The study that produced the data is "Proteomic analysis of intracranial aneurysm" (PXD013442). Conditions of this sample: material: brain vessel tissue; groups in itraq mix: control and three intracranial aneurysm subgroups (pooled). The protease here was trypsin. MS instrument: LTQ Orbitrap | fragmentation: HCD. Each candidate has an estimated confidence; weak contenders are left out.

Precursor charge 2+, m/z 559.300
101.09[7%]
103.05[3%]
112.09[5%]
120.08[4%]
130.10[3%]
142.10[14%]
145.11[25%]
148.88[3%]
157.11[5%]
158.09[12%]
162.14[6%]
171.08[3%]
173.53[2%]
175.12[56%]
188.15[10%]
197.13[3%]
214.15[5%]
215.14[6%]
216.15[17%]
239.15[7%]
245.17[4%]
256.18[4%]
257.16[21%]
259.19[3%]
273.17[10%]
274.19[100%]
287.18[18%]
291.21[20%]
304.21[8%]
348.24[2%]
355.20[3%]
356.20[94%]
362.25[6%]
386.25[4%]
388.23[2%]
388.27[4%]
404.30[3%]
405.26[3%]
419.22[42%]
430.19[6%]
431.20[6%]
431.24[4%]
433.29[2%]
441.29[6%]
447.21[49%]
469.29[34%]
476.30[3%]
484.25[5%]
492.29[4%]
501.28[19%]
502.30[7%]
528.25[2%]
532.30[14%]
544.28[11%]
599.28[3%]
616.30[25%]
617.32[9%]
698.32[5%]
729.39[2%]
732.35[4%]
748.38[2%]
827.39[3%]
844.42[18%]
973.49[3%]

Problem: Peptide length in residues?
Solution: Its length is 8 residues.

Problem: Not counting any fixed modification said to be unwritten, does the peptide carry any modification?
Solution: Yes. On the peptide: an iTRAQ 4-plex tag on the N-terminus.

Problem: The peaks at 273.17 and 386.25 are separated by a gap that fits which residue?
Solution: Subtraction gives 113.08, which matches the residue mass of leucine or isoleucine (L/I) (113.08).

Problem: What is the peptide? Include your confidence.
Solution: [+144.1021]-QIDDIDVR
Confidence: confident

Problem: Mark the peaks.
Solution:
- y2, 274.19
- y1, 175.12
- intact tag, 145.11
- b4, 616.30
- y2-NH3, 257.16
- b3, 501.28
- b6, 844.42
- y1-NH3, 158.09
- b1, 273.17
- y4, 502.30
- b3-NH3, 484.25
- Imm-R-NH3, 112.09
- y1-H2O, 157.11
- y6, 732.35
- y2-H2O, 256.18
- a1, 245.17
- b2, 386.25
- b4-NH3, 599.28
- b6-NH3, 827.39
- b5, 729.39

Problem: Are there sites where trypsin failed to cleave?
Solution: It has none.

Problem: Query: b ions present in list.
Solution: b1, b2, b3, b4, b5 and b6.

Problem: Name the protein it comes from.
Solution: Apolipoprotein B-100 (APOB, P04114), residues 4122 to 4129.

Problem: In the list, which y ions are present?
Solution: y1, y2, y4 and y6.